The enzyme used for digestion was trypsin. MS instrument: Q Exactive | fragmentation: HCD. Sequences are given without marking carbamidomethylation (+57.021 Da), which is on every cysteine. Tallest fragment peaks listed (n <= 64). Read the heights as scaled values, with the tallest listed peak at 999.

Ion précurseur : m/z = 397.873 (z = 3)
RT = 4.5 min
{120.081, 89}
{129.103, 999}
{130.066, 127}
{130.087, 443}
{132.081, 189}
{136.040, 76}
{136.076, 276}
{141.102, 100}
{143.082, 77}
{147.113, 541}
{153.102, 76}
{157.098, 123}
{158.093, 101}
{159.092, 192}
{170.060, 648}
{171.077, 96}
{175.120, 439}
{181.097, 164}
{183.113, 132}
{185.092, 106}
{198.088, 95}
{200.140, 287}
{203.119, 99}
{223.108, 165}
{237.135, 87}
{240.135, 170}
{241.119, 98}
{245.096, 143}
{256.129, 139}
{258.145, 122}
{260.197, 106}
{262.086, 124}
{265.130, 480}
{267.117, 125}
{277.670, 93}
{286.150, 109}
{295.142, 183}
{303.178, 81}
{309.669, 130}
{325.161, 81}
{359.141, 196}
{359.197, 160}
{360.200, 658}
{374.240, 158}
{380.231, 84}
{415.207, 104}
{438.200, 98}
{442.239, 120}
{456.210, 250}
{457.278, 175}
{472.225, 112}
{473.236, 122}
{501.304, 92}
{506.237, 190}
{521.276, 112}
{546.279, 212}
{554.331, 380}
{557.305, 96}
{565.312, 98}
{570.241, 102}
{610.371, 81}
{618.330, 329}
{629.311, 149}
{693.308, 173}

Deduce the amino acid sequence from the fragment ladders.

The precursor is at m/z 397.873, its charge is 3+, and its neutral mass is 1190.597 Da.

y ions read from the C-terminal end; the starting point is water plus a proton (19.018):
y1 147.113: +128.095 = K
y2 260.197: +113.084 = L/I
y3 374.240: +114.043 = N
y4 521.276: +147.036 = M(+15.99)
y5 618.330: +97.054 = P
MH+ minus the last y ion: 573.27 = residues not identified by this step

Here is the b series, read from the N-terminus and starting from a proton (1.007):
b2 258.145: +257.138 = a gap (could be E + K, or R + T, in either order)
b3 359.197: +101.052 = T
b4 473.236: +114.039 = N

From b 473.236, y 618.330 and the neutral mass: 101.05 = T

These steps get as far as <gap 257.138>TNTPM(ox)NLK, leaving the gaps open. Each L may be isoleucine.

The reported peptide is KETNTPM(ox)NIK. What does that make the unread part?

257.138: KE, 257.138 by calculation
Whole peptide: calculated 1190.597 Da, measured 1190.597.

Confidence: very high
Fragment assignments:
129.103: y1-H2O
130.087: y1-NH3
147.113: y1
240.135: b2-H2O
241.119: b2-NH3
258.145: b2
260.197: y2
277.670: y5-CH4SO 2+
309.669: y5 2+
359.141: int(PM(ox)N)
359.197: b3
374.240: y3
456.210: b4-NH3
457.278: y4-CH4SO
472.225: int(PM(ox)NI)
473.236: b4
521.276: y4
554.331: y5-CH4SO
618.330: y5